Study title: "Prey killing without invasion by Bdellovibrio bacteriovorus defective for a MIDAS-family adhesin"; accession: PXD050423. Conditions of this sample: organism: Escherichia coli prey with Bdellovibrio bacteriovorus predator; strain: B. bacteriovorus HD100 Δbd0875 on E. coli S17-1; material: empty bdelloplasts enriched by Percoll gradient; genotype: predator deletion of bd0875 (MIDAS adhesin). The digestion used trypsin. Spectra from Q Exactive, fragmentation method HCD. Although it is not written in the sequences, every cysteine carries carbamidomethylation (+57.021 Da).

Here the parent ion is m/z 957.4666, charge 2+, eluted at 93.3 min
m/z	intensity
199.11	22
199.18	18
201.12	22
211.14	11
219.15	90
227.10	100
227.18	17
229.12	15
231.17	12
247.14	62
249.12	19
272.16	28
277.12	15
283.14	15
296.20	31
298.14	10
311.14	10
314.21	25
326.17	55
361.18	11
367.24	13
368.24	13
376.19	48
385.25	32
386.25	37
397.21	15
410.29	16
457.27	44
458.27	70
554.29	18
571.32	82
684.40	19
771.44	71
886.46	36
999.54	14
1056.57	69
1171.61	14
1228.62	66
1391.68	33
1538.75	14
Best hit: FVEFYGDGLDSLPLADR (very high, 99%)
PTMs: none; Monoisotopic mass: 1912.9207 Da; Bonds covered: 12 of 16; Observed mass: 1912.919 Da; Residues whose order the peaks leave open: F1-V2, P13-L14, A15-R17
Fragment matches: 219.15: a2, 571.32: y5, 771.44: y7, 1056.57: y10, 1228.62: y12, 247.14: b2, 376.19: b3, 886.46: y8, 1391.68: y13, 201.12: SL internal, 249.12: EF-CO internal, 684.40: y6, 554.29: y5-NH3, 283.14: FY-CO internal, 397.21: PLAD internal, 277.12: EF internal, 229.12: VE internal, 1171.61: y11, 1538.75: y14, 999.54: y9, 211.14: LP internal, 361.18: y3, 311.14: FY internal